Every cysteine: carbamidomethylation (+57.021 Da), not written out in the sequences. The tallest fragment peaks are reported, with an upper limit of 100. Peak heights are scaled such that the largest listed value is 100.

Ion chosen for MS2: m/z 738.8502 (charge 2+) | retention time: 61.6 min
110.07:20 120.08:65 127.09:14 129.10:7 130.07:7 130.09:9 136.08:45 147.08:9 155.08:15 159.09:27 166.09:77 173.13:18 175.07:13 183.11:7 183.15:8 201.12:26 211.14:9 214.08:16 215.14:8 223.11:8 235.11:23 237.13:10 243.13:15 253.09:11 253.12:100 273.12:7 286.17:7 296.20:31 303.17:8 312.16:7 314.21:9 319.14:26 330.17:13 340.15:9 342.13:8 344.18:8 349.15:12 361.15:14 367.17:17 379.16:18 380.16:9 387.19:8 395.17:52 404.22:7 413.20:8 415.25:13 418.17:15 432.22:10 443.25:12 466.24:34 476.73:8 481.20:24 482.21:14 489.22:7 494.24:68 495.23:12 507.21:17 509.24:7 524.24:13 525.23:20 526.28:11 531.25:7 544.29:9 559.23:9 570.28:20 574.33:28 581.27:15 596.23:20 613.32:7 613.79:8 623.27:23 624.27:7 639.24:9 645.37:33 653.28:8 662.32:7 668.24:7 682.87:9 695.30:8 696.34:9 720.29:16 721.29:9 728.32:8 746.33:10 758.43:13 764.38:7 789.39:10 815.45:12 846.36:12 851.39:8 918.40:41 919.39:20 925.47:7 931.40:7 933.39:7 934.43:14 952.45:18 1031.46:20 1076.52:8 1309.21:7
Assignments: 166.09: y1 +F, 253.12: y2 +S, 340.15: y3 +S, 525.23: y5 +QG, 846.36: y8 +TGY, 933.39: y9 +S, 201.12: b2 +LS, 314.21: b3 +L, 443.25: b4 +E, 544.29: b5 +T, 789.39: b8 +STG, 952.45: b9 +Y, 235.11: y2-18, 379.16: y4-18, 507.21: y5-18, 183.11: b2-18, 296.20: b3-18, 526.28: b5-18, 613.32: b6-18, 934.43: b9-18, 173.13: a2, 415.25: a4, 273.12: internal QGS, 344.18: internal LET, 349.15: internal GYQ, 120.08: imm F, 136.08: imm Y
Possible peptides:
  LSLETSTGYQGSSF (90%)
Mods: none
Mass error: +5.3 ppm
Backbone bonds with an ion: 10 of 13
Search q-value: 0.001
Protein match: Protein-glutamine gamma-glutamyltransferase 2 (Tgm2, Q9WVJ6)
Residues: 117-130
Observed mass: 1475.686 Da
Order taken from the database: L1-S2, T7-G8, Q10-G11

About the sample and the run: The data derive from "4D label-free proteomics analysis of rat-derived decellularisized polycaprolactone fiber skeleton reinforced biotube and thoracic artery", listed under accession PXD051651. Sample: Rattus norvegicus. Proteins were digested with trypsin. Spectra were recorded on Orbitrap Fusion using HCD fragmentation.